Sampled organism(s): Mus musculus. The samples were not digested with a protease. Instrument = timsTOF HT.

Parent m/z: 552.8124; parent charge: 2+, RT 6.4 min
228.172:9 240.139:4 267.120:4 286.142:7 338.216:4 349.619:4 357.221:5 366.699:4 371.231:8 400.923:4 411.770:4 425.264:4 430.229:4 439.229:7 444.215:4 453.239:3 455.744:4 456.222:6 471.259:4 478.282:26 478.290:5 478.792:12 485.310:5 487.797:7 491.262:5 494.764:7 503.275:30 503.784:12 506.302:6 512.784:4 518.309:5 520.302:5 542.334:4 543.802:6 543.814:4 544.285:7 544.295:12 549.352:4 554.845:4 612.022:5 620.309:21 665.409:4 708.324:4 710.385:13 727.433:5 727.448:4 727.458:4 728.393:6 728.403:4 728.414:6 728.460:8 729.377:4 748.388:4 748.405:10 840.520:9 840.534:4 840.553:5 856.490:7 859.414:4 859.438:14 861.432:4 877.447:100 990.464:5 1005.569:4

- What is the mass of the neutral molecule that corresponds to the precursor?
  With 1.00728 as the proton mass, (m/z − 1.00728) × 2 = 1103.610 Da.

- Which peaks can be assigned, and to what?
  y8 at 877.447, y9^2 at 503.275, b9^2 at 478.282, y6 at 620.309, y8-H2O at 859.438, parent-NH3^2 at 544.295, y7 at 748.405, b2 at 228.172, y9-NH3^2 at 494.764, y8^2 at 439.229, parent-H2O^2 at 543.802, b4 at 485.310, b7 at 727.448, b5 at 542.334, b8 at 840.534, b8-H2O^2 at 411.770

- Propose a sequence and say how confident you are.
  VKEKGGKLDM
Posterior probability: 99%

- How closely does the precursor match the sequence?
  A theoretical m/z of 552.8077 puts the error at +8.5 ppm.

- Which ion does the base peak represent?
  For m/z 877.447, the assignment is y8: the last 8 residues (EKGGKLDM), charge 1+.